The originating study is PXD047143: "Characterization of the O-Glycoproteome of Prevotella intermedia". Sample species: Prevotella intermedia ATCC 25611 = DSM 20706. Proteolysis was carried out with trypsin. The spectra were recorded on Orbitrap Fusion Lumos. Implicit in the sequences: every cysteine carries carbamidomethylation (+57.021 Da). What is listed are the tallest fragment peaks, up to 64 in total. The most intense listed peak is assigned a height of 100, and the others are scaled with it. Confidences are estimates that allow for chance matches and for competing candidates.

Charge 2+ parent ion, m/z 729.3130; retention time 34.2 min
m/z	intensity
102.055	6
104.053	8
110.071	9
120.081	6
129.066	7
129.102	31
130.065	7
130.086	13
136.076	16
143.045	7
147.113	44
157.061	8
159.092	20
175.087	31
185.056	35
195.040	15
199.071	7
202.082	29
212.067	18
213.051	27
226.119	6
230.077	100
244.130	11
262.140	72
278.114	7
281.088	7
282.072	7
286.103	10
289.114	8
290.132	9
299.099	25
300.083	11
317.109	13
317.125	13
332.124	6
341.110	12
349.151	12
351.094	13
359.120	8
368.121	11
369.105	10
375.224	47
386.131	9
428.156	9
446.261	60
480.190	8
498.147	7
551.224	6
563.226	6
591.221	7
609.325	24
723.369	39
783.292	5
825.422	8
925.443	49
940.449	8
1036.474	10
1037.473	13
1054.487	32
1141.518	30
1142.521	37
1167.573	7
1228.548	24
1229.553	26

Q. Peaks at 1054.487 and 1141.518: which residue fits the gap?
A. Delta = 87.031; match: serine (S) (residue mass 87.032).

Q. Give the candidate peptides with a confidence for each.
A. DNSSEW[Oxidation]NYALDK
ID confidence: 0.90
Other contenders: none close

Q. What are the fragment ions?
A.
y(1): 147.113
y(2): 262.140
y(3): 375.224
y(4): 446.261
y(5): 609.325
y(6): 723.369
y(7): 925.443
y(8): 1054.487
y(9): 1141.518
y(10): 1228.548
b(2): 230.077
b(3): 317.109
y(1)-18: 129.102
y(1)-17: 130.086
y(2)-18: 244.130
y(8)-18: 1036.474
b(2)-18: 212.067
b(2)-17: 213.051
b(3)-18: 299.099
b(3)-17: 300.083
b(4)-18: 386.131
a(2): 202.082
a(3): 289.114
internal NY: 278.114
internal W[Oxidation]N: 317.125
internal EW[Oxidation]: 332.124
internal NYA: 349.151
internal W[Oxidation]NY: 480.190
internal W[Oxidation]NYA: 551.224
imm E: 102.055
imm Y: 136.076
imm W: 159.092
y(8)-18 13C: 1037.473
y(9) 13C: 1142.521
y(10) 13C: 1229.553